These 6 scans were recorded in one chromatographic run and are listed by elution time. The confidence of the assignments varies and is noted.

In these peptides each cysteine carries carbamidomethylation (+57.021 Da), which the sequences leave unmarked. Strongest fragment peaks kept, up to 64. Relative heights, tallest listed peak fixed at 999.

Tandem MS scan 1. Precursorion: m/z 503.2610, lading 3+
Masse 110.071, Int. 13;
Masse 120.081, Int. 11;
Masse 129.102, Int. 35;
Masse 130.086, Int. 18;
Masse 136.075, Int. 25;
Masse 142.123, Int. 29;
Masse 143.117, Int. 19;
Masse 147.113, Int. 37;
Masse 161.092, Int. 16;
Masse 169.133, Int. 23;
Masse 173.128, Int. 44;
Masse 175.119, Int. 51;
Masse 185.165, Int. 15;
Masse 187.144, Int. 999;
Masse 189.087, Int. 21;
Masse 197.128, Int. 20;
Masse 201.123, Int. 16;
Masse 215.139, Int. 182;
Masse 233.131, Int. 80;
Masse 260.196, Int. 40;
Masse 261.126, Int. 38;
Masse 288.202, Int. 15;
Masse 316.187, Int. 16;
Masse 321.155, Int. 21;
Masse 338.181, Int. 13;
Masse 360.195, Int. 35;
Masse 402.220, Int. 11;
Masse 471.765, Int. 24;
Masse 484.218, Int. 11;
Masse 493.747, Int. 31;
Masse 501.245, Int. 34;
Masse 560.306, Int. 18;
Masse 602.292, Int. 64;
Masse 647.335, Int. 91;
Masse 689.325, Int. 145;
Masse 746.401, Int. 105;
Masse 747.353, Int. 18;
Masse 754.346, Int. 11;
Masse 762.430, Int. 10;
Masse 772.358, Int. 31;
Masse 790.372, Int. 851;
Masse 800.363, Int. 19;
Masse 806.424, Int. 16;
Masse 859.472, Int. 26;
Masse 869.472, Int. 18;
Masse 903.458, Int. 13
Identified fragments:
147.113  y1 +K
260.196  y2 +L
187.144  y3 2+ +I
790.372  b7
129.102  y1-H2O
130.086  y1-NH3
338.181  b3-H2O
772.358  b7-H2O
173.128  internal-VT-CO
201.123  internal-VT
Leading candidate: QQVTM(+15.99)VSDTEILK
Confidence: tentative, 40%
Alternatives: n/a
Precursor neutral mass: 1506.761 Da

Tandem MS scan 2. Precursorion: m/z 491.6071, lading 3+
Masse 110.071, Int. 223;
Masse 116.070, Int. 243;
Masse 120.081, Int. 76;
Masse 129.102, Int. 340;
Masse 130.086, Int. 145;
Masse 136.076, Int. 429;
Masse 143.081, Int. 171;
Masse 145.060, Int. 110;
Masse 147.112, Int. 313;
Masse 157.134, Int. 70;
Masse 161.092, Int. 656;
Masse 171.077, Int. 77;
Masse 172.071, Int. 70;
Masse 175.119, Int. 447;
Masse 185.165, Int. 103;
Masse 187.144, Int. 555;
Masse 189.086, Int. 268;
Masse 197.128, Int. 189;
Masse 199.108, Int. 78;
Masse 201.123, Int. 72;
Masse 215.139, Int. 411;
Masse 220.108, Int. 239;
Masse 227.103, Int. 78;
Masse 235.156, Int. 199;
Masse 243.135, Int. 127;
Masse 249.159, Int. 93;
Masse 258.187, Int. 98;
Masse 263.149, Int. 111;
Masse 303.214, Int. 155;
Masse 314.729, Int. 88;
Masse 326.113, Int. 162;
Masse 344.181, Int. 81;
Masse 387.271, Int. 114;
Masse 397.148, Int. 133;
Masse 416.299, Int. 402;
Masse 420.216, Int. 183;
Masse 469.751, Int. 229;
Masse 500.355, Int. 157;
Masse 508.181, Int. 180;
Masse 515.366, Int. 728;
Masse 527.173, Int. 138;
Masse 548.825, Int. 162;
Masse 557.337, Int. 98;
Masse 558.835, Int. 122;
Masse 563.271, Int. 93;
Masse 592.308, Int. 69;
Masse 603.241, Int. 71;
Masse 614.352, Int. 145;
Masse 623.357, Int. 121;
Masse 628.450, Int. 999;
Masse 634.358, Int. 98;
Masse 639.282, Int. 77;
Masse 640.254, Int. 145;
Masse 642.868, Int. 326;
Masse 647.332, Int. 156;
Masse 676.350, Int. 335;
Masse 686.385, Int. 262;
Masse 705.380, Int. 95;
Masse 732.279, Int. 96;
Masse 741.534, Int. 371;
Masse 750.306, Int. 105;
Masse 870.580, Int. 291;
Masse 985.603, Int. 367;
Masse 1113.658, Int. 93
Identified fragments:
147.112  y1 +K
303.214  y2 +R
416.299  y3 +I
515.366  y4 +V
258.187  y4 2+
628.450  y5 +L
314.729  y5 2+
741.534  y6 +I
870.580  y7 +E
985.603  y8 +D
1113.658  y9 +Q
557.337  y9 2+
614.352  y10 2+ +N
642.868  y11 2+ +G
686.385  y12 2+ +S
189.086  b2 +TS
603.241  b6
732.279  b7 +E
129.102  y1-H2O
130.086  y1-NH3
548.825  y9-NH3 2+
634.358  y11-NH3 2+
171.077  b2-H2O
161.092  a2
145.060  internal-SG
172.071  internal-GN
215.139  internal-EI-CO
243.135  internal-EI
Leading candidate: TSGNQDEILVIRK
Confidence: confident, 99%
Alternatives: n/a
Chemical formula: C62H109N19O22 | Mass error: +0.0 ppm | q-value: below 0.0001 | Precursor neutral mass: 1471.799 Da | Residues whose order the peaks leave open: none

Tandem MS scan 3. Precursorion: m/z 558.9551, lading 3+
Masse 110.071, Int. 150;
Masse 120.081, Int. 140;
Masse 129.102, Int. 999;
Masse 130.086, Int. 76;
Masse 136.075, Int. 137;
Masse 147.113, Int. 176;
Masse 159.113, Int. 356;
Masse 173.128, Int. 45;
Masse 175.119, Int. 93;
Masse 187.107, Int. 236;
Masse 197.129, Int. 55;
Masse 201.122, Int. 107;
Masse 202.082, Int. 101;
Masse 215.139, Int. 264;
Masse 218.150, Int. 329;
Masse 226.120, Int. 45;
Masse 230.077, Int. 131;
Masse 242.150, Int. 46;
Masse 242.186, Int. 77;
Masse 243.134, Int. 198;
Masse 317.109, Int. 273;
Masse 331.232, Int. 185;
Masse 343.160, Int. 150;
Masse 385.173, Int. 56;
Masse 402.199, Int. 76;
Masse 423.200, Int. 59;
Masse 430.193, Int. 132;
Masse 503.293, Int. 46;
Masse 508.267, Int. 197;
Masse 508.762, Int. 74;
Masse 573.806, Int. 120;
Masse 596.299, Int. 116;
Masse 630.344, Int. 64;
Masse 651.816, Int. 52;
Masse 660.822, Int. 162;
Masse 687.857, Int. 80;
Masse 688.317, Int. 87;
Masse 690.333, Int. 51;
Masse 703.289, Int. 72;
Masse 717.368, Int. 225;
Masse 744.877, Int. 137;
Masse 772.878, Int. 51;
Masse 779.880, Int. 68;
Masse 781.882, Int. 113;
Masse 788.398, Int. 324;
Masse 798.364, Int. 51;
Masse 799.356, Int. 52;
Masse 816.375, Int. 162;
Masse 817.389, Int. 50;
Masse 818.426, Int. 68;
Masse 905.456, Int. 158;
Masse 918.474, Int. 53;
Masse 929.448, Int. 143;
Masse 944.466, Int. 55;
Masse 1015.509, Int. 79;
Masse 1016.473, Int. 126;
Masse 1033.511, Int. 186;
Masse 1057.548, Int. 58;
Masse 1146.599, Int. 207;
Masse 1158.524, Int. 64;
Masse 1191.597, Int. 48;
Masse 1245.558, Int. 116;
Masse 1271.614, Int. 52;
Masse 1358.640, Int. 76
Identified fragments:
218.150  y2 +KA
331.232  y3 +I
690.333  y6 +EDD
818.426  y7 +K
905.456  y8 +S
1033.511  y9 +Q
1146.599  y10 +I
573.806  y10 2+
630.344  y11 2+ +I
687.857  y12 2+ +D
744.877  y13 2+ +N
788.398  y14 2+ +S
187.107  b2 +VS
201.122  y2-NH3
1015.509  y9-H2O
779.880  y14-NH3 2+
159.113  a2
317.109  internal-SND
343.160  internal-NDI
430.193  internal-SNDI
Leading candidate: VSNDIIQSKEDDIKA
Confidence: confident, 99%
Alternatives: n/a
Chemical formula: C70H119N19O28 | Mass error: -2.2 ppm | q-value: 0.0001 | From protein: Neural cell adhesion molecule 2 (Ncam2, O35136) | Precursor neutral mass: 1673.843 Da | Residues whose order the peaks leave open: E10-D12, K14-A15

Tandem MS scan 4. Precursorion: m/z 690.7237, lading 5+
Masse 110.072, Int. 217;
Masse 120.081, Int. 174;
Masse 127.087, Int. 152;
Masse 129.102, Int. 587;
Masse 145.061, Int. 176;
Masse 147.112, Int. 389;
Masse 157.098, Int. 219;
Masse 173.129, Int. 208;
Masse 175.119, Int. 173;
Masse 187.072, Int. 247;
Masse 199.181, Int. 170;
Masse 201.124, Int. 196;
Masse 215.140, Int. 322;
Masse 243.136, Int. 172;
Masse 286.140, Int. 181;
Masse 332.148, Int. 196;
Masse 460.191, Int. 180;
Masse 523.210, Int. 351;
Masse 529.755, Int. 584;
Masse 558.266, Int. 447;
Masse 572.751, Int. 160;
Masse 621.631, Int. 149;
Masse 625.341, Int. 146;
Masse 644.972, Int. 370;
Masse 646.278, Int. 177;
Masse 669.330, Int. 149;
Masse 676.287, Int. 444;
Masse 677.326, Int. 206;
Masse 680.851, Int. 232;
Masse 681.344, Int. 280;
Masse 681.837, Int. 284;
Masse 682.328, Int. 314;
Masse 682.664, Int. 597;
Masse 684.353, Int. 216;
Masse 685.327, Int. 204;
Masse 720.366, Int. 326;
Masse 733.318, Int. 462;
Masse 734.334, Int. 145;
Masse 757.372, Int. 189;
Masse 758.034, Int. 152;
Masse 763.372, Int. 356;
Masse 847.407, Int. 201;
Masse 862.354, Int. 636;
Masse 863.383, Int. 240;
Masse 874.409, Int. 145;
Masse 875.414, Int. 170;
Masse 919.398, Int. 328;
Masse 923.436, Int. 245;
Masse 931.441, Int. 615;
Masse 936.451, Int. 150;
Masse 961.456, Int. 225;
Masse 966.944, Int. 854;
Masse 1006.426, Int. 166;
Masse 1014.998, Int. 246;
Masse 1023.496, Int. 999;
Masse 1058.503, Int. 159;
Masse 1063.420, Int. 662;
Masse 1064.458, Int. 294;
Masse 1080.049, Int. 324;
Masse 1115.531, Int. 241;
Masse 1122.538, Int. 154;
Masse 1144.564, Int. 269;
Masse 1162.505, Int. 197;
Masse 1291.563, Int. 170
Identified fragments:
147.112  y1 +K
847.407  y7
961.456  y9 +GG
1058.503  y10 +P
529.755  y10 2+
1115.531  y11 +G
558.266  y11 2+
874.409  y16 2+
931.441  y17 2+ +N
966.944  y18 2+ +A
644.972  y18 3+
1023.496  y19 2+ +L
682.664  y19 3+
1080.049  y20 2+ +I
720.366  y20 3+
1144.564  y21 2+ +E
763.372  y21 3+
676.287  b6
733.318  b7 +G
862.354  b8 +E
460.191  b9 2+ +G
1006.426  b10 +S
1063.420  b11 +G
1162.505  b12 +V
1291.563  b13 +E
646.278  b13 2+
129.102  y1-H2O
1014.998  y19-NH3 2+
523.210  b11-H2O 2+
572.751  b12-H2O 2+
145.061  internal-SG
157.098  internal-GV
187.072  internal-GE
215.140  internal-EI-CO
243.136  internal-EI
286.140  internal-GVE
110.072  H immonium
Leading candidate: SREESSGEGSGVEILANRPYTDGPGGNGQYTHK
Confidence: confident, 99%
Alternatives: n/a
Chemical formula: C143H221N45O55 | Mass error: -1.7 ppm | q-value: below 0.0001 | From protein: Membrane-associated phosphatidylinositol transfer protein 1 (Pitpnm1, O35954) | Precursor neutral mass: 3448.582 Da | Residues whose order the peaks leave open: S1-S6, R18-D22, N27-H32

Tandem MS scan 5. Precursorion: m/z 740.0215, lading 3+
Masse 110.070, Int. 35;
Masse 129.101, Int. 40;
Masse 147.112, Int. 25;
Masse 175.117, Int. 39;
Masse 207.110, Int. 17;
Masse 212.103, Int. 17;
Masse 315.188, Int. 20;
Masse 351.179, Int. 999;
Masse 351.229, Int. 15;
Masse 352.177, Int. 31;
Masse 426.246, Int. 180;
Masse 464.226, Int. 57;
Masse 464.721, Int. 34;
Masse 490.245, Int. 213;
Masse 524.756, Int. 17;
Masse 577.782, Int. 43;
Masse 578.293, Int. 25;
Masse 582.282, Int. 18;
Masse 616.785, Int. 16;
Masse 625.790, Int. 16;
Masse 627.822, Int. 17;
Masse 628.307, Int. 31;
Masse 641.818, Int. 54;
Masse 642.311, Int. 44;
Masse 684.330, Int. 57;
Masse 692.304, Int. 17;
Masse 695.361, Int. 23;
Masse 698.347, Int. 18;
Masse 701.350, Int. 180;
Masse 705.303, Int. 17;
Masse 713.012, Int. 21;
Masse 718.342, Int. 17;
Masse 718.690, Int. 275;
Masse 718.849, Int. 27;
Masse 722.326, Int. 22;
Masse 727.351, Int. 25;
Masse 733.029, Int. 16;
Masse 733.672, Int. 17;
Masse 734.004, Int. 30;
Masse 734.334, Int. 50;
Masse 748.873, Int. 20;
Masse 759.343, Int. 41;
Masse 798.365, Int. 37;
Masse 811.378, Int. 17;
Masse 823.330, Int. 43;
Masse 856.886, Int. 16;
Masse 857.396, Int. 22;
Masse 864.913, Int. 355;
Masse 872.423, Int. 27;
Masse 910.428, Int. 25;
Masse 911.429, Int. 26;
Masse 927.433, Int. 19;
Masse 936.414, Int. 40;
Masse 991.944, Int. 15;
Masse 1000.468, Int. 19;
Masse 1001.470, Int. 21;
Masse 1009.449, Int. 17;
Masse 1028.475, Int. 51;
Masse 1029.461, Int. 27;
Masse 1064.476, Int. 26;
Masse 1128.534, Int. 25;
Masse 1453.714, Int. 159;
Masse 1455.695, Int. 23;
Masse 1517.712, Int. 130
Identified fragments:
175.117  y1 +R
490.245  y4 +PAM(+15.99)
692.304  y6 +SD
823.330  y7 +M
936.414  y8 +I
1064.476  y9 +Q
1517.712  y13
701.350  b6
351.179  b6 2+
927.433  b8 +PE
464.226  b8 2+
577.782  b10 2+ +VQ
641.818  b11 2+ +Q
864.913  b15 2+
426.246  y4-CH4SO
628.307  y6-CH4SO
759.343  y7-CH4SO
872.423  y8-CH4SO
1453.714  y13-CH4SO
684.330  b6-NH3
910.428  b8-NH3
718.690  prec-CH4SO 3+
734.004  prec-H2O 3+
734.334  prec-NH3 3+
911.429  b8-NH3 13C
Leading candidate: RRAMADPEVQQIMSDPAM(+15.99)R
Confidence: fairly confident, 90%
Alternatives: n/a
Chemical formula: C89H152N30O30S3 | Mass error: -1.2 ppm | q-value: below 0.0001 | Precursor neutral mass: 2217.043 Da | Residues whose order the peaks leave open: R1-D6, P7-E8, V9-Q10, S14-D15, P16-M18

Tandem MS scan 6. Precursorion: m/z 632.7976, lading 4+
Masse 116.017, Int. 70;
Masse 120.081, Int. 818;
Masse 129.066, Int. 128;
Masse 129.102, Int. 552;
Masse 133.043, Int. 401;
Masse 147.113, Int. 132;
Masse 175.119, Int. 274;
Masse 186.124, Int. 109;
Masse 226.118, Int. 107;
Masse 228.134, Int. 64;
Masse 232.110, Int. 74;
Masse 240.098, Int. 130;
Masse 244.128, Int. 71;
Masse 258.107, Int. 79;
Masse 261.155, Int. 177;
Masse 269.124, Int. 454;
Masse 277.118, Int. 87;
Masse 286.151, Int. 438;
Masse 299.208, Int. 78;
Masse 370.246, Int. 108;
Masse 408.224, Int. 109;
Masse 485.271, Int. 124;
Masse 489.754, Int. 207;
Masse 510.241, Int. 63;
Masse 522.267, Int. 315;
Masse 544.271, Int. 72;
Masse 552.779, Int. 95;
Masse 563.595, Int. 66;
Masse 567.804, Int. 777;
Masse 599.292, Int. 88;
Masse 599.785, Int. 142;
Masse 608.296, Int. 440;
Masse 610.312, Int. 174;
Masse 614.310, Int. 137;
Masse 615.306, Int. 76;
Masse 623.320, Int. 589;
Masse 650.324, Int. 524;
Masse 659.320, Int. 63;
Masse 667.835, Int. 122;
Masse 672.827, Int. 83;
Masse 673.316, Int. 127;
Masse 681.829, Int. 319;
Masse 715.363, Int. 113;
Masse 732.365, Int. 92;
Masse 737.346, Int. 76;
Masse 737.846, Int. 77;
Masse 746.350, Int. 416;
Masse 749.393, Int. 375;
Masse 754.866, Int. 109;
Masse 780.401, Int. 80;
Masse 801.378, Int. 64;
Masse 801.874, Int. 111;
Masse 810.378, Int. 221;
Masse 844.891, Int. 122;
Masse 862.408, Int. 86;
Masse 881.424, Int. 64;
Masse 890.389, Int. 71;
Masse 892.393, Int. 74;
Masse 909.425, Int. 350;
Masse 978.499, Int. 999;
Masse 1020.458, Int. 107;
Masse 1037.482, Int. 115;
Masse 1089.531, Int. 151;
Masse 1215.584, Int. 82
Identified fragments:
147.113  y1 +K
261.155  y2 +N
408.224  y3 +F
522.267  y4 +N
650.324  y5 +Q
749.393  y6 +V
909.425  y7 +C
1037.482  y8 +Q
299.208  b3 +LGK
370.246  b4 +A
485.271  b5 +D
614.310  b6 +E
715.363  b7 +T
544.271  b10 2+ +KDE
1215.584  b11 +Q
608.296  b11 2+
681.829  b12 2+ +F
746.350  b13 2+ +E
810.378  b14 2+ +Q
890.389  b15 2+ +C
129.102  y1-H2O
244.128  y2-NH3
732.365  y6-NH3
892.393  y7-NH3
1020.458  y8-NH3
599.292  b11-H2O 2+
599.785  b11-NH3 2+
672.827  b12-H2O 2+
673.316  b12-NH3 2+
737.346  b13-H2O 2+
801.378  b14-H2O 2+
801.874  b14-NH3 2+
186.124  internal-GK
228.134  internal-VQ
240.098  internal-EQ-H2O
258.107  internal-EQ
277.118  internal-FE
120.081  F immonium
133.043  C(cam) immonium
737.846  b13-H2O 2+ 13C
Leading candidate: LGKADETKDEQFEQCVQNFNK
Confidence: confident, 99%
Alternatives: n/a
Chemical formula: C107H166N30O39S | Mass error: -1.4 ppm | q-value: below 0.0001 | Precursor neutral mass: 2527.161 Da | Residues whose order the peaks leave open: L1-K3, K8-E10

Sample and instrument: Organisms in this study: Homo sapiens and Mus musculus. Sample details: strain: C57BL/6; material: cerebellum; genotype: Sacs knockout; extract: whole tissue lysate (8 M urea); method: Orbitrap Exploris 480. Cleavage enzyme: trypsin. Fragment ions were generated by HCD.